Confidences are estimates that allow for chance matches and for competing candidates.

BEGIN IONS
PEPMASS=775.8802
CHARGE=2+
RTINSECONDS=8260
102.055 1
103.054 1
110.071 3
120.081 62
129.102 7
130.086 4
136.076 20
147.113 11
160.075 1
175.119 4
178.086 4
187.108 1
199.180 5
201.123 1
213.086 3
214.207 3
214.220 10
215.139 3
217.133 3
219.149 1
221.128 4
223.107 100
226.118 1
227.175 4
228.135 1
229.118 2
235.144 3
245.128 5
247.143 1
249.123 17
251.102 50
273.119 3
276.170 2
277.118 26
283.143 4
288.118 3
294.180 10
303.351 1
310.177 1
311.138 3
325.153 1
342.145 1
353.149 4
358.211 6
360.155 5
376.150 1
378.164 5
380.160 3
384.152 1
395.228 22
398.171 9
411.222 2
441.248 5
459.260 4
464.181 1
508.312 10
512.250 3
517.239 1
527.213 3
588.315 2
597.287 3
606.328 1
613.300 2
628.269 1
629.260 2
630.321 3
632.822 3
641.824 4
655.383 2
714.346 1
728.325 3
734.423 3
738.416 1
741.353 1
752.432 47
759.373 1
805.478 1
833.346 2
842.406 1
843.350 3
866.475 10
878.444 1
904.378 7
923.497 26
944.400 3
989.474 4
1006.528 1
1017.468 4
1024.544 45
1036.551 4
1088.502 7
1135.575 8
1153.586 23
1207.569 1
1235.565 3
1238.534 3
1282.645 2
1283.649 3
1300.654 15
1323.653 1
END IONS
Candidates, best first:
1) SYFETGNPFLTFK [99%]
Mods: none | Elemental formula: C75H103N15O21 | Theoretical neutral mass: 1549.7453 Da | Precursor error: +0.4 ppm | Explained intensity: 80% | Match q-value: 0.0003 | Precursor neutral mass: 1549.746 Da
Peak identities: [(147.11, "y1"), (294.18, "y2"), (395.23, "y3"), (508.31, "y4"), (655.38, "y5"), (752.43, "y6"), (866.48, "y7"), (923.50, "y8"), (1024.54, "y9"), (1153.59, "y10"), (1300.65, "y11"), (251.10, "b2"), (398.17, "b3"), (527.21, "b4"), (129.10, "y1-H2O"), (130.09, "y1-NH3"), (276.17, "y2-H2O"), (734.42, "y6-H2O"), (1006.53, "y9-H2O"), (1135.58, "y10-H2O"), (1282.65, "y11-H2O"), (641.82, "y11-H2O^2"), (380.16, "b3-H2O"), (223.11, "a2"), (215.14, "int LT"), (217.13, "int PF-CO"), (221.13, "int TF-CO"), (245.13, "int PF"), (249.12, "int TF"), (273.12, "int TGN"), (277.12, "int FE"), (283.14, "int YF-CO"), (288.12, "int ETG"), (311.14, "int YF"), (358.21, "int PFL"), (360.16, "int FET-H2O"), (378.16, "int FET"), (459.26, "int PFLT"), (606.33, "int PFLTF"), (102.06, "imm. E"), (120.08, "imm. F"), (136.08, "imm. Y"), (1283.65, "y11-H2O isotope")]

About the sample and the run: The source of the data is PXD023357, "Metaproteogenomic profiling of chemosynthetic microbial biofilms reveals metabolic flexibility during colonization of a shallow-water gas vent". Proteins extracted in Laemmli buffer with DTT, sonication, 95 °C, then urea; SDS-PAGE in-gel tryptic digest; label-free nanoLC-MS/MS on C18 with Q Exactive HF, data-dependent top-20 HCD; X!Tandem search against metagenomes. Recorded for this sample: organism: microbial mat metagenome (Epsilon- and Gammaproteobacteria); material: filamentous microbial biofilm; setting: shallow-water marine gas vent, about 3 m depth; extract: total protein, Laemmli buffer and urea, in-gel trypsin digest; method: label-free nanoLC-MS/MS, C18, Q Exactive HF, data-dependent acquisition. Digest: trypsin.